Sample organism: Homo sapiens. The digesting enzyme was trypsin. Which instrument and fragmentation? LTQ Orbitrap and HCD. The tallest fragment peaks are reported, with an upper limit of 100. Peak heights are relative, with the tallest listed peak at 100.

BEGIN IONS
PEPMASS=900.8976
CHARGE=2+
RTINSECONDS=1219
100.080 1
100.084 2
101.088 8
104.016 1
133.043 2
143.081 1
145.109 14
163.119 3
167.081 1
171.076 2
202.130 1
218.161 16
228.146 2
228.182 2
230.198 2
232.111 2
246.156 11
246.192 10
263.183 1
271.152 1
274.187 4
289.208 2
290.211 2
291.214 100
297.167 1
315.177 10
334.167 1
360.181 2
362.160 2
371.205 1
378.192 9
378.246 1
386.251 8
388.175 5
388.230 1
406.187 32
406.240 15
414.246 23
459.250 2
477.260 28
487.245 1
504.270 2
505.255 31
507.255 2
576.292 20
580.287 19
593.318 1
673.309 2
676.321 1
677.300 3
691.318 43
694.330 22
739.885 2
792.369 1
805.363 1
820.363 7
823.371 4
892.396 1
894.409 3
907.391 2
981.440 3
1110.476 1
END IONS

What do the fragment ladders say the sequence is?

Precursor m/z 900.8976, charge 2+, neutral mass 1799.781 Da.

The y-ion series, read from the C-terminus, with a start of 19.018 (water plus a proton):
y1 291.214: +272.196 = K(+144.10)
y2 406.240: +115.026 = D
y? 580.287: +174.047 = possibly S + S
y? 694.330: +114.043 = N
y? 823.371: +129.041 = E
y? 894.409: +71.038 = A
y? 981.440: +87.031 = S
y? 1110.476: +129.036 = E
Step from the last y ion to MH+: 690.31 = an unread stretch

From a start of one proton (1.007), the b ions read from the N-terminal end:
b1 246.156: +245.149 = T with the terminal +144.10
b2 406.187: +160.031 = C(+57.02)
b3 505.255: +99.068 = V
b4 576.292: +71.037 = A
b5 691.318: +115.026 = D
b6 820.363: +129.045 = E
b7 907.391: +87.028 = S

Result: [iTRAQ4plex]-TC[Carbamidomethyl]VADESAEN[174.047 Da]DK[iTRAQ4plex], incomplete where a mass is shown.

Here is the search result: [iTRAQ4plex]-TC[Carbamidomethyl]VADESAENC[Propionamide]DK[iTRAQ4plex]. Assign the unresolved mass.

174.047 = C[Propionamide] (calculated 174.046)
The peptide's calculated mass is 1799.791 Da.

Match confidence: probable, 90%
Peak labels:
133.043	imm(C(cam))
145.109	cleaved tag
218.161	a1
246.156	b1
274.187	y1-NH3
291.214	y1
378.192	a2
388.175	b2-H2O
388.230	y2-H2O
406.187	b2
406.240	y2
477.260	a3
487.245	b3-H2O
505.255	b3
576.292	b4
580.287	y3
673.309	b5-H2O
676.321	y4-H2O
677.300	y4-NH3
691.318	b5
694.330	y4
792.369	a6
805.363	y5-H2O
820.363	b6
823.371	y5
894.409	y6
907.391	b7
981.440	y7
1110.476	y8